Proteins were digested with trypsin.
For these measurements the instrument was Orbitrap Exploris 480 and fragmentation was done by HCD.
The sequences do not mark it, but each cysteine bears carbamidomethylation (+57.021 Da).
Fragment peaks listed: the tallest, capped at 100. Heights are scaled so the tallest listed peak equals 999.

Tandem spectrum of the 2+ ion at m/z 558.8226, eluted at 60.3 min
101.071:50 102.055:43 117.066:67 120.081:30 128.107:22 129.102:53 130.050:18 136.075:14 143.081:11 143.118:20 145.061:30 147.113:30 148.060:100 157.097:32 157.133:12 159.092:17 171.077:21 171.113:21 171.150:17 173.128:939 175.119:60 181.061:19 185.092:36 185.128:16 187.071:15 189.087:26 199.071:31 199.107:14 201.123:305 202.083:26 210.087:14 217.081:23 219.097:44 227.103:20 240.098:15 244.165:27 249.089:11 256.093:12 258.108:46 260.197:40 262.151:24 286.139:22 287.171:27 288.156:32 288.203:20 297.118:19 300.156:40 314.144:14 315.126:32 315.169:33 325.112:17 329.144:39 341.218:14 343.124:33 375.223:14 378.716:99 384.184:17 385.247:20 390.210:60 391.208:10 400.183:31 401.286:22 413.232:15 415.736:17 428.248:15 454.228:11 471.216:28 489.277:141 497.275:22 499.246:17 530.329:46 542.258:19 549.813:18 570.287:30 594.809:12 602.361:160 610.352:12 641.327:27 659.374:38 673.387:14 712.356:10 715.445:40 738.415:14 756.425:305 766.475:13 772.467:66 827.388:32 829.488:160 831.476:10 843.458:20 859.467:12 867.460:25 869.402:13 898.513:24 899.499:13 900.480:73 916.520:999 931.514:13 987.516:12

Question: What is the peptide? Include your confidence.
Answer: TVSGGLLVQSR, 99%

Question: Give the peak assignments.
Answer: y1 at 175.119 | y2 at 262.151 | y3 at 390.210 | y4 at 489.277 | y5 at 602.361 | y6 at 715.445 | y7 at 772.467 | y8 at 829.488 | y9 at 916.520 | b2 at 201.123 | b3 at 288.156 | y9-H2O at 898.513 | y9-NH3 at 899.499 | b5-H2O at 384.184 | b6-H2O at 497.275 | b7-H2O at 610.352 | a2 at 173.128 | precursor-H2O(2+) at 549.813 | internal SG-CO at 117.066 | internal GL-CO at 143.118 | internal SG at 145.061 | internal GL at 171.113 | internal SGG at 202.083 | internal VQS at 315.169 | internal LVQ at 341.218 | internal LVQS at 428.248 | Imm-Q at 101.071
Probable co-eluting peptide: ESGSPEELIR, charge 2, m/z 558.78; its peaks: b2 at 217.081 | y2 at 288.203 | y3 at 401.286 | y4 at 530.329 | y5 at 659.374 | y6 at 756.425 | y7 at 843.458 | y8 at 900.480 | y9 at 987.516